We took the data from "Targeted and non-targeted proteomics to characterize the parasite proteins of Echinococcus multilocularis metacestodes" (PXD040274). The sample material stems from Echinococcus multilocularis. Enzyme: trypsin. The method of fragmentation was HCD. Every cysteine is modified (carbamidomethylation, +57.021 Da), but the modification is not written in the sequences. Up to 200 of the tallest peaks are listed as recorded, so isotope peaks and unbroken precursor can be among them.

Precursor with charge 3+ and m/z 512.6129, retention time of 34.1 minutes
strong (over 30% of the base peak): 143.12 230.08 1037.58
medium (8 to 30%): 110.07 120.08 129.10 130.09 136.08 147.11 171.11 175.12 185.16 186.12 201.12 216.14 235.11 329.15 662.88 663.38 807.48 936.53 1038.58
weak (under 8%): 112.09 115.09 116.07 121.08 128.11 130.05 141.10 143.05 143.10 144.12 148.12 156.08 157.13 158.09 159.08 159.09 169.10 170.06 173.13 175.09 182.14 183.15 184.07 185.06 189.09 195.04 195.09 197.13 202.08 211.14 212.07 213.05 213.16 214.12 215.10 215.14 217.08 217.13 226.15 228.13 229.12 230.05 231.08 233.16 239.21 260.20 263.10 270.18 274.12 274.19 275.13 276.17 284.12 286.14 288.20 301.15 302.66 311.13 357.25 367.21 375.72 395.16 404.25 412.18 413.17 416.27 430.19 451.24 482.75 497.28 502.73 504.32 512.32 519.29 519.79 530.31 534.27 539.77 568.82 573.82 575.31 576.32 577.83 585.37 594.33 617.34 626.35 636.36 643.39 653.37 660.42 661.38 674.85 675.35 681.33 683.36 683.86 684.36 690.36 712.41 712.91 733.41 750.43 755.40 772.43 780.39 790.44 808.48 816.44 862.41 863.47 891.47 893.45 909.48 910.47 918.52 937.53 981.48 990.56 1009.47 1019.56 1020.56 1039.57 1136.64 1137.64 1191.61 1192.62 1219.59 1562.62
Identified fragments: {"147.11": "y1", "260.20": "y2", "357.25": "y3", "504.32": "y4", "660.42": "y5", "807.48": "y6", "404.25": "y6^2+", "936.53": "y7", "1037.58": "y8", "519.29": "y8^2+", "1136.64": "y9", "568.82": "y9^2+", "683.36": "y11^2+", "171.11": "b2", "286.14": "b3", "129.10": "y1-H2O", "130.09": "y1-NH3", "643.39": "y5-NH3", "918.52": "y7-H2O", "1019.56": "y8-H2O", "1020.56": "y8-NH3", "617.34": "y10-NH3^2+", "674.85": "y11-NH3^2+", "143.12": "a2", "173.13": "int. VT-CO", "183.15": "int. PI-CO", "186.12": "int. NV-CO", "201.12": "int. VT", "202.08": "int. DN-CO", "211.14": "int. PI", "214.12": "int. NV", "215.10": "int. VD", "230.08": "int. DN", "329.15": "int. VDN", "430.19": "int. DNVT", "534.27": "int. TEFR", "112.09": "immonium R-NH3", "120.08": "immonium F", "121.08": "immonium F isotope", "144.12": "a2 isotope", "148.12": "y1 isotope", "231.08": "int. DN isotope", "519.79": "y8^2+ isotope", "675.35": "y11-NH3^2+ isotope", "683.86": "y11^2+ isotope", "684.36": "y11^2+ 2nd isotope", "937.53": "y7 isotope", "1038.58": "y8 isotope", "1039.57": "y8 2nd isotope", "1137.64": "y9 isotope"}
Candidate sequences:
* AVDNVTEFRFPIK [99%]
Theoretical neutral mass: 1534.8144 Da | Mass error: +1.6 ppm | Backbone bonds with an ion: 11 of 12 | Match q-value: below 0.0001 | Protein: Glutamate dehydrogenase (A0A068Y8H1) | Stretches of unproven order: A1-V2